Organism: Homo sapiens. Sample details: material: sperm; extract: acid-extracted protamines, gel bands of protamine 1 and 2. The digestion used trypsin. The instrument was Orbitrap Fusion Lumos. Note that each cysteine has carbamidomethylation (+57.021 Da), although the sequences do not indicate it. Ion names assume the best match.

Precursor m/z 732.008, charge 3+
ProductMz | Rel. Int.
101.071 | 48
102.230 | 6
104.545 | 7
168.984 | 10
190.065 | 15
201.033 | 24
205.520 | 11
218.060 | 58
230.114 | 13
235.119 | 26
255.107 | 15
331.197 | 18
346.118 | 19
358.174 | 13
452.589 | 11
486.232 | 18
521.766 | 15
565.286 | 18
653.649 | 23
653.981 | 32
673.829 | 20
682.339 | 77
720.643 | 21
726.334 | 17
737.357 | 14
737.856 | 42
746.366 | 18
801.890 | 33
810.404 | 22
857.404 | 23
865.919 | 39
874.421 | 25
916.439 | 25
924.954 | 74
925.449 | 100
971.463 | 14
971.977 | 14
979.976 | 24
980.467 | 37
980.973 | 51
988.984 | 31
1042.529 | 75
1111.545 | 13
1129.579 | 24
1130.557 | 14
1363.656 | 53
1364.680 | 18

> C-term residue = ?
Residue: lysine (K).

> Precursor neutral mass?
(m/z − 1.00728) × 3 = 2193.002 Da.

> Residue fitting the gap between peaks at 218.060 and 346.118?
Here the gap is 128.058, a match for glutamine (Q) with its residue mass of 128.059.

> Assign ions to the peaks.
101.07 imm. Q | 190.07 a2 | 218.06 b2 | 230.11 internal QT | 235.12 internal PH | 331.20 y3 | 346.12 b3 | 358.17 internal QTQ | 486.23 internal QTQQ | 521.77 y9^2+ | 565.29 y10^2+ | 673.83 y12-NH3^2+ | 682.34 y12^2+ | 726.33 precursor-NH3^3+ | 737.36 y13-H2O^2+ | 737.86 y13-NH3^2+ | 746.37 y13^2+ | 801.89 y14-NH3^2+ | 810.40 y14^2+ | 865.92 y15-NH3^2+ | 874.42 y15^2+ | 916.44 y16-NH3^2+ | 924.95 y16^2+ | 925.45 y16^2+ isotope | 979.98 y17-H2O^2+ | 980.47 y17-NH3^2+ | 980.97 y17-NH3^2+ isotope | 988.98 y17^2+ | 1042.53 y9 | 1111.55 y10-H2O | 1363.66 y12

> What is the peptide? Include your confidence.
GCQTQQQPHSPQNESRPSK - 99%

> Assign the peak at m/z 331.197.
m/z 331.197: y3, the last 3 residues (PSK), charge 1+.

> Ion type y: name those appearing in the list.
y3, y9, y10, y12, y13, y14, y15, y16 and y17.

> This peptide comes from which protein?
Sperm mitochondrial-associated cysteine-rich protein (SMCP, P49901), residues 98 to 116.

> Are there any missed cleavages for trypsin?
The peptide contains none.